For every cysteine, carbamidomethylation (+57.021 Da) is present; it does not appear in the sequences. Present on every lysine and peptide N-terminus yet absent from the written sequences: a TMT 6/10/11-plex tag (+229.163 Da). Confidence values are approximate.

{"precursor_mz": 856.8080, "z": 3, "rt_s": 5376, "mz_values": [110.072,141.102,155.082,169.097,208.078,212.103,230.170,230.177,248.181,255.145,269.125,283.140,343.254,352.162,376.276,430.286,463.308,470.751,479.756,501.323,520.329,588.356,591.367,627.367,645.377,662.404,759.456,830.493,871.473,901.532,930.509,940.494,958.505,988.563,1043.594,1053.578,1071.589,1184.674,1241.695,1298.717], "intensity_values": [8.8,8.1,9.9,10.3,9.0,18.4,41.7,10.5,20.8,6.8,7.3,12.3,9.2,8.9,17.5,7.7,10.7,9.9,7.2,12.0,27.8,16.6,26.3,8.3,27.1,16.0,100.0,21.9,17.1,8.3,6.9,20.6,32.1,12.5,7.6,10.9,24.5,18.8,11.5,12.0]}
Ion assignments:
m/z 376.28: y1
m/z 463.31: y2
m/z 520.33: y3
m/z 591.37: y4
m/z 662.40: y5
m/z 759.46: y6
m/z 830.49: y7
m/z 901.53: y8
m/z 988.56: y9
m/z 343.25: b1
m/z 430.29: b2
m/z 501.32: b3
m/z 588.36: b4
m/z 645.38: b5
m/z 871.47: b7
m/z 958.51: b8
m/z 1071.59: b9
m/z 1184.67: b10
m/z 1241.70: b11
m/z 1298.72: b12
m/z 627.37: b5-H2O
m/z 940.49: b8-H2O
m/z 1053.58: b9-H2O
m/z 930.51: a8
m/z 1043.59: a9
m/z 141.10: AP-CO internal
m/z 155.08: GP internal
m/z 169.10: AP internal
m/z 212.10: GGP internal
m/z 269.13: GGPG internal
m/z 283.14: PGGA internal
m/z 230.17: intact tag
Peptide: ISASGPESLLGGPGGASAAPAAGSK
How sure: 99%
Monoisotopic mass: 2567.3961 Da
Taxon: Homo sapiens
Measured neutral mass: 2567.402 Da

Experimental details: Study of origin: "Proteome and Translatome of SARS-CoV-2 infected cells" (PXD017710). Derived from Homo sapiens. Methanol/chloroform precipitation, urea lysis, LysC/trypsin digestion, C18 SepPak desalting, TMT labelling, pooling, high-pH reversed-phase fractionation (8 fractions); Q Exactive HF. The digestion used trypsin. Setup: Q Exactive HF, HCD.